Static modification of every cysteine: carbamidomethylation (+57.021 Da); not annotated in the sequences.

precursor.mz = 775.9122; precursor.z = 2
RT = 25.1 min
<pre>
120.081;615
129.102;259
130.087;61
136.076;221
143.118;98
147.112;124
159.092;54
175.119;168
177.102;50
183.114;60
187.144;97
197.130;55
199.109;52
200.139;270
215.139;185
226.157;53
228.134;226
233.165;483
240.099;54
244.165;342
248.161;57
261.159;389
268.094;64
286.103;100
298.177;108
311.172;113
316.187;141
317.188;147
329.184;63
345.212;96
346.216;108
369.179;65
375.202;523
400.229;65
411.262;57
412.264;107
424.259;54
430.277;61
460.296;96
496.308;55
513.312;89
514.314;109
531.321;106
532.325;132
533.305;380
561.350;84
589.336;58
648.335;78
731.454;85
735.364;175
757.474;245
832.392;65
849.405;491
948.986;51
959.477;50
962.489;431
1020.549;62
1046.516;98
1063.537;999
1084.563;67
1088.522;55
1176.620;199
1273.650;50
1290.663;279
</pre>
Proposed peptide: FLNITLNSDGSLTR, 0.99
Modifications: none
Chemical formula: C67H111N19O23
Error: -0.1 ppm
Explained intensity: 61%
Cleavages seen: 9 of 13
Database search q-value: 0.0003
Precursor neutral mass: 1549.810 Da
Stretches of unproven order: F1-L2, G10-T13
Fragment annotation: {"immonium F": 120.081, "y1": 175.119, "internal IT-CO": 187.144, "internal IT-H2O": 197.130, "internal LN-CO": 200.139, "internal IT": 215.139, "internal LN": 228.134, "a2": 233.165, "b2": 261.159, "internal NIT-H2O": 311.172, "internal NIT": 329.184, "b3": 375.202, "y5": 533.305, "b5": 589.336, "y6": 648.335, "y7": 735.364, "y8": 849.405, "y9": 962.489, "y10-NH3": 1046.516, "y10": 1063.537, "y11": 1176.620, "y12": 1290.663}

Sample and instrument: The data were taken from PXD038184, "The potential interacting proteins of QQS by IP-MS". The biological source of the sample is Arabidopsis thaliana. Conditions of this sample: material: anthers; time: flower stage 12-15; extract: immunoprecipitate. Enzymatic digestion was performed using trypsin. The measurements used LTQ as the mass spectrometer and HCD for fragmentation.